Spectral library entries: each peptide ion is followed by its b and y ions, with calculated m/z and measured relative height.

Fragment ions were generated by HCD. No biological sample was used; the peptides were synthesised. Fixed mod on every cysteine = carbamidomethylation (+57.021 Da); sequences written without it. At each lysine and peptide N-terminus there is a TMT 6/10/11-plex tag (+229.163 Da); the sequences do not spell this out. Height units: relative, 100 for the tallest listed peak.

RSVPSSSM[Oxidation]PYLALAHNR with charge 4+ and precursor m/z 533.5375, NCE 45
175.119; I=77 "y1"
193.639; I=3 "b1^2"
213.614; I=12 "y3^2"
249.133; I=6 "y4^2"
286.690; I=12 "b3^2"
289.162; I=16 "y2"
305.675; I=4 "y5^2"
335.216; I=6 "b4^2"
378.732; I=19 "b5^2"
422.248; I=35 "b6^2"
426.221; I=20 "y3"
465.764; I=100 "b7^2"
497.258; I=43 "y4"
539.282; I=65 "b8^2"
572.372; I=10 "b3"
610.342; I=29 "y5"
614.996; I=6 "b15^3"
669.340; I=6 "b10^2"
681.379; I=58 "y6"
756.457; I=7 "b5"
794.463; I=29 "y7"
843.489; I=6 "b6"
930.521; I=19 "b7"
1054.579; I=6 "y9"
1077.556; I=7 "b8"

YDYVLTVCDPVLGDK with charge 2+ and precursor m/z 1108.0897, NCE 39
376.276; I=70 "y1"
393.234; I=17 "b1"
491.303; I=8 "y2"
508.260; I=100 "b2"
548.324; I=33 "y3"
661.408; I=26 "y4"
671.324; I=60 "b3"
760.477; I=3 "y5"
770.392; I=51 "b4"
857.529; I=59 "y6"
883.476; I=25 "b5"
972.556; I=3 "y7"
984.524; I=10 "b6"
1083.592; I=3 "b7"
1132.587; I=4 "y8"
1231.655; I=2 "y9"
1332.703; I=2 "y10"
1358.650; I=6 "b9"
1445.787; I=2 "y11"

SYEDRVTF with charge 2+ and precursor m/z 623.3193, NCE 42
166.086; I=49 "y1"
267.134; I=45 "y2"
317.202; I=68 "b1"
440.722; I=88 "b5^2"
480.266; I=64 "b2"
490.256; I=21 "b6^2"
522.303; I=82 "y4"
540.780; I=15 "b7^2"
609.308; I=85 "b3"
637.330; I=45 "y5"
724.335; I=100 "b4"
766.373; I=11 "y6"
929.436; I=12 "y7"

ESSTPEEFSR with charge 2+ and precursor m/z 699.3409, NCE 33
175.119; I=51 "y1"
262.151; I=9 "y2"
359.213; I=61 "b1"
409.219; I=59 "y3"
446.245; I=18 "b2"
533.277; I=20 "b3"
538.262; I=57 "y4"
634.325; I=100 "b4"
764.357; I=46 "y6"
860.420; I=71 "b6"
865.405; I=16 "y7"
952.437; I=21 "y8"
989.462; I=90 "b7"
1039.469; I=77 "y9"
1136.531; I=23 "b8"
1223.563; I=22 "b9"

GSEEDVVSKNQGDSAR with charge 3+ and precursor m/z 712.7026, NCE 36
175.119; I=27 "y1"
246.156; I=5 "y2"
287.192; I=5 "b1"
333.188; I=79 "y3"
374.173; I=2 "y7^2"
374.224; I=3 "b2"
448.215; I=2 "y4"
503.266; I=10 "b3"
505.237; I=8 "y5"
552.802; I=5 "y8^2"
596.318; I=11 "y9^2"
632.309; I=10 "b4"
633.295; I=6 "y6"
645.852; I=10 "y10^2"
695.385; I=100 "y11^2"
747.338; I=82 "y7"
752.406; I=15 "b10^2"
752.899; I=13 "y12^2"
816.436; I=13 "b11^2"
817.421; I=8 "y13^2"
844.946; I=8 "b12^2"
846.404; I=20 "b6"
881.942; I=2 "y14^2"
902.460; I=93 "b13^2"
925.458; I=6 "y15^2"
945.473; I=15 "b7"
945.976; I=11 "b14^2"
981.494; I=33 "b15^2"
1032.505; I=3 "b8"
1104.596; I=1 "y8"
1191.628; I=9 "y9"
1290.696; I=2 "y10"